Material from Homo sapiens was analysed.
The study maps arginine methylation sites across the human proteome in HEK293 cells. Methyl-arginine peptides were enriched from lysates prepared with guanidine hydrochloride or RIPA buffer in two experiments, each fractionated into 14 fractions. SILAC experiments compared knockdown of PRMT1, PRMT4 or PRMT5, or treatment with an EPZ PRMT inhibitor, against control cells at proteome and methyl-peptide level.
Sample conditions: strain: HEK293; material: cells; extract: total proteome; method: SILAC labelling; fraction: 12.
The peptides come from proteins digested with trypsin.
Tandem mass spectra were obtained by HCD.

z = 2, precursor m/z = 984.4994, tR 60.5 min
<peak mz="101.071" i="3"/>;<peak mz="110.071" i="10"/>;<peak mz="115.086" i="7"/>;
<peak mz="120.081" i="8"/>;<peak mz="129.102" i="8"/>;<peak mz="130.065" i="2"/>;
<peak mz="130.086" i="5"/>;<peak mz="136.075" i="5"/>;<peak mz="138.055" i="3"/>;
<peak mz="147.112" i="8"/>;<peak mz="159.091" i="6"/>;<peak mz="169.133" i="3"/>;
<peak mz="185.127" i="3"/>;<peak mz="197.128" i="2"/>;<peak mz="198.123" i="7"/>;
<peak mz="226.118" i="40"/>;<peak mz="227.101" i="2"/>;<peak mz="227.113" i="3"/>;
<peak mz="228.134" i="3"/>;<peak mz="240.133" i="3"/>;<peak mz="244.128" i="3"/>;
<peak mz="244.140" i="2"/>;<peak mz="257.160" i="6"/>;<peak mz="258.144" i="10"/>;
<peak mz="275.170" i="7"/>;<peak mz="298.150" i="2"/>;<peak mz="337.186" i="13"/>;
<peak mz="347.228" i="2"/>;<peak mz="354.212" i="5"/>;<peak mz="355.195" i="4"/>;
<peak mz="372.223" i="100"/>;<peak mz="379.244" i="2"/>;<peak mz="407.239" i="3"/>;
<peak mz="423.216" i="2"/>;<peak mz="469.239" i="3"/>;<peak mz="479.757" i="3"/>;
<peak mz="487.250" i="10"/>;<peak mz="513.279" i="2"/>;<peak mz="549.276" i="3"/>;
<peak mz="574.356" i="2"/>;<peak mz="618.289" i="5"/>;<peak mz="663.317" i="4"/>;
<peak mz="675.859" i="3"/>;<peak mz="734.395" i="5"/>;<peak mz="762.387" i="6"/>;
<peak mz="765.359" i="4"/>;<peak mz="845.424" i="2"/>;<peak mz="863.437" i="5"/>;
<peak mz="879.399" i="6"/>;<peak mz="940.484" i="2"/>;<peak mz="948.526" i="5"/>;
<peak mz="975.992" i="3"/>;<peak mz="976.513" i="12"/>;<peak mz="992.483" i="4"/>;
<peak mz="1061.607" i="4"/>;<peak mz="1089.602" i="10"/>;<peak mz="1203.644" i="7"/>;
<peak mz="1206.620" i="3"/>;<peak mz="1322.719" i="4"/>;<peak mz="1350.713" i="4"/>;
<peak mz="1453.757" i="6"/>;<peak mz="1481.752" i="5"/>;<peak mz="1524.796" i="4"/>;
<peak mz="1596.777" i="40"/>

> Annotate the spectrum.
y(1)	147.112
y(2)	275.170
y(3)	372.223
y(4)	487.250
y(5)	618.289
y(6)	765.359
y(7)	879.399
y(8)	992.483
y(10)	1206.620
b(2)	244.140
b(5)	549.276
b(6)	663.317
b(7)	762.387
b(8)	863.437
b(9)	976.513
b(10)	1089.602
b(11)	1203.644
b(12)	1350.713
b(12)²⁺	675.859
b(13)	1481.752
b(14)	1596.777
y(1)-H2O	129.102
y(1)-NH3	130.086
y(2)-H2O	257.160
y(2)-NH3	258.144
y(3)-H2O	354.212
y(3)-NH3	355.195
y(4)-H2O	469.239
b(2)-NH3	227.113
b(3)-NH3	298.150
b(8)-H2O	845.424
b(8)-H2O²⁺	423.216
b(9)-H2O²⁺	479.757
a(7)	734.395
a(9)	948.526
a(10)	1061.607
a(12)	1322.719
a(13)	1453.757
precursor-NH3²⁺	975.992
internal PQ-CO	198.123
internal PQ	226.118
internal LN	228.134
Q immonium	101.071
F immonium	120.081
Y immonium	136.075

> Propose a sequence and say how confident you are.
SRAAYNVTLLNFMDPQK (prob. 0.99)

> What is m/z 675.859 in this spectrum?
m/z 675.859 is due to b(12)²⁺, that is, the first 12 residues (SRAAYNVTLLNF), charge 2+.

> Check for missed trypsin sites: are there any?
Cleavage was missed after R2, for a total of 1.